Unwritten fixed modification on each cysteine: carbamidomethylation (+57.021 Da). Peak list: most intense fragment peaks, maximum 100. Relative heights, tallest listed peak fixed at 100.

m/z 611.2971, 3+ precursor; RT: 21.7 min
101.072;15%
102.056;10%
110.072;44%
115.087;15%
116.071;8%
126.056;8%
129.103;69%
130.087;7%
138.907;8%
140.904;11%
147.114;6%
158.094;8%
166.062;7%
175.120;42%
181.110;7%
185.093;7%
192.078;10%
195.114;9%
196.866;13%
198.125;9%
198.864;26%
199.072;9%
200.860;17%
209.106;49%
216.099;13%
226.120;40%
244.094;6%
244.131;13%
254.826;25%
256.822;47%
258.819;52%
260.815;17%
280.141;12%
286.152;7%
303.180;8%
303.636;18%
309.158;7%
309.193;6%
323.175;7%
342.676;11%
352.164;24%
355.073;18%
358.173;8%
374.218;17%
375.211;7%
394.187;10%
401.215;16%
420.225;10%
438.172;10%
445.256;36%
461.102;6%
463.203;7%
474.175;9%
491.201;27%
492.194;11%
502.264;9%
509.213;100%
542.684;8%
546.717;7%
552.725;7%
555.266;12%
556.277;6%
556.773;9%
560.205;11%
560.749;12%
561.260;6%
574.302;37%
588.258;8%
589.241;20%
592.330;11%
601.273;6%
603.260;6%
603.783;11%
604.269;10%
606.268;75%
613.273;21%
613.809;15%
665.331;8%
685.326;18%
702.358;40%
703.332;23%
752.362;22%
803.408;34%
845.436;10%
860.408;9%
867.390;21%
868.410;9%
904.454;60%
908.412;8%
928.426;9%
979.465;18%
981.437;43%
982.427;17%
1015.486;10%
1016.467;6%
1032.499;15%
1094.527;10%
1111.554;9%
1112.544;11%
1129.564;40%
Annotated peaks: b5 (509.213); b6 (606.268); y8 (904.454); b2 (209.106); immonium H (110.072); y1 (175.120); y6 (702.358); y10 (1129.564); int(PQ) (226.120); y5 (574.302); y4 (445.256); y7 (803.408); b5-H2O (491.201); b7^2 (352.164); b6-NH3 (589.241); b6^2 (303.636); y6-NH3 (685.326); y3 (374.218); immonium Q (101.072); y11^2 (613.809); b3 (280.141); y10-NH3 (1112.544); b5-NH3 (492.194); y6-H2O^2 (342.676); int(PPPQ) (420.225); b4 (394.187); immonium E (102.056); y9-NH3 (1015.486); int(PP) (195.114); int(PQ-CO) (198.125); y10-H2O (1111.554); b9 (928.426); y10-NH3^2 (556.773); y2 (303.180); b6-H2O (588.258); y1-NH3 (158.094); int(PPQ) (323.175); a2 (181.110); y2-NH3 (286.152); int(PQTTQ) (556.277)
Peptide: AHANDPPPQTTQEAAQR
ID confidence: 99%
Modified residues: none | Formula: C75H118N26O28 | Calculated monoisotopic mass: 1830.8609 Da | Error: +4.7 ppm | Matched intensity: 53% | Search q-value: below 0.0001 | Protein match: non-specific serine/threonine protein kinase (KIN2, A0A1D8PRN8) | Residues the ladder does not order: A1-H2, P8-Q9

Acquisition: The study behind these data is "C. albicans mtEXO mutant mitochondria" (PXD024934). Sampled organism(s): Candida albicans. Recorded for this sample: material: isolated mitochondria; extract: FASP trypsin digest. Digestion enzyme: trypsin. Spectra were recorded on LTQ Orbitrap Elite using HCD fragmentation.